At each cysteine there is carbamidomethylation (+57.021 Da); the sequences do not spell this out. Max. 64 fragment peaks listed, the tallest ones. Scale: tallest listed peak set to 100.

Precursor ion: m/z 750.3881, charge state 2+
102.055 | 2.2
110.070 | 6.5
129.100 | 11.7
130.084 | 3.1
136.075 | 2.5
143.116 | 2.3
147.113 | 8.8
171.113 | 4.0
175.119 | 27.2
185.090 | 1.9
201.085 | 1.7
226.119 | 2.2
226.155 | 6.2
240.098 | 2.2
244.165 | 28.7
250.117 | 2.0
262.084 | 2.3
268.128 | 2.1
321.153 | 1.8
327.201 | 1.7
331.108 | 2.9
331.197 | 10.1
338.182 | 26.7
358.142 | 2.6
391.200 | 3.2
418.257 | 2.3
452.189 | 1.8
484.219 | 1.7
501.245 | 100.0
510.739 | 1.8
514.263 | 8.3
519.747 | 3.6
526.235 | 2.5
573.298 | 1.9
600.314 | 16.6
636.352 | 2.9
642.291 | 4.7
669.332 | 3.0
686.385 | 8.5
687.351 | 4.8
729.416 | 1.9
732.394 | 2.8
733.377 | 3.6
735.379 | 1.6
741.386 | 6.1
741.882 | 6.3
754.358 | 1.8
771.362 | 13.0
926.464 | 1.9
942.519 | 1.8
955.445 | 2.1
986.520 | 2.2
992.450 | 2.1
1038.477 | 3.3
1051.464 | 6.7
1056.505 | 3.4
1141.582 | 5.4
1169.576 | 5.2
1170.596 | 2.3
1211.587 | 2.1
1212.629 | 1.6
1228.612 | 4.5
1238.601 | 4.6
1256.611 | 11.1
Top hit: RLEDEQPSTLSPK (near certain, 99%)
PTMs: none
Chemical formula: C63H106N18O24
Calculated monoisotopic mass: 1498.7627 Da
Precursor error: -0.7 ppm
Explained intensity: 35%
Cleavages seen: 7 of 12
Organism: Homo sapiens
Observed mass: 1498.762 Da
Identified fragments: y2 (244.165); b6 (771.362); y1-H2O (129.100); b11 (1256.611); y3 (331.197); y1 (147.113); b4 (514.263); parent-NH3^2+ (741.882); y2-H2O (226.155); parent-H2O^2+ (741.386); a10 (1141.582); b10 (1169.576); b11-H2O (1238.601); a11 (1228.612); b9-H2O^2+ (519.747); b9 (1056.505); b9-H2O (1038.477); y1-NH3 (130.084); immonium E (102.055); y9 (986.520); b8 (955.445); y7 (729.416)

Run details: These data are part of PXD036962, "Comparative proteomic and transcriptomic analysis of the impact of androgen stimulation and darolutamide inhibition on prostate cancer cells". Sample origin: Homo sapiens. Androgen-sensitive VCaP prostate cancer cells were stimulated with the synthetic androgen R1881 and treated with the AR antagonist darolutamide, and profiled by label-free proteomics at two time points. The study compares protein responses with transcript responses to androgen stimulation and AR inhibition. Conditions of this sample: strain: VCaP; material: prostate cancer cell line. Enzyme used for proteolysis: trypsin. Note that the data were acquired on Q Exactive Plus with HCD fragmentation.